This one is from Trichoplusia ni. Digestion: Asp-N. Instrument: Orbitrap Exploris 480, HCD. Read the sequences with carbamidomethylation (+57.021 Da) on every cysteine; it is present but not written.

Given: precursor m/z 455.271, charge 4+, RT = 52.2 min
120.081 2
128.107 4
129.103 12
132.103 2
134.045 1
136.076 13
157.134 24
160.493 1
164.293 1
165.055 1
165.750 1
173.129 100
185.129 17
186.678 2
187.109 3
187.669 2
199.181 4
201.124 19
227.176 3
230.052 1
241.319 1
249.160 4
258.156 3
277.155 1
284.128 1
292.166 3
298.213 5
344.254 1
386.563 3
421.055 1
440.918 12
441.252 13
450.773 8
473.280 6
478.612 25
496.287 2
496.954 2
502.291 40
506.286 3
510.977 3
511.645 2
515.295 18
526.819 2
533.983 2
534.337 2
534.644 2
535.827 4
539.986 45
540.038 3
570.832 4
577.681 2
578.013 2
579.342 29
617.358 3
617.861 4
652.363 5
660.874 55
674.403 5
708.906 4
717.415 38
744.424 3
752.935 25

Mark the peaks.
258.156 (y4^2), 450.773 (y7^2), 579.342 (y9^2), 386.563 (y9^3), 660.874 (y10^2), 440.918 (y10^3), 717.415 (y11^2), 478.612 (y11^3), 752.935 (y12^2), 502.291 (y12^3), 539.986 (y13^3), 577.681 (y14^3), 201.124 (b2), 506.286 (y8-H2O^2), 570.832 (y9-NH3^2), 652.363 (y10-NH3^2), 708.906 (y11-NH3^2), 744.424 (y12-NH3^2), 173.129 (a2), 157.134 (internal LA-CO), 185.129 (internal LA), 199.181 (internal LL-CO), 227.176 (internal LL), 249.160 (internal LY-CO), 277.155 (internal LY), 292.166 (internal YK), 298.213 (internal LLA), 136.076 (Imm-Y), 441.252 (y10^3 M+1), 578.013 (y14^3 M+1)

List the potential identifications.
SLLALYKEKKERPRS 99%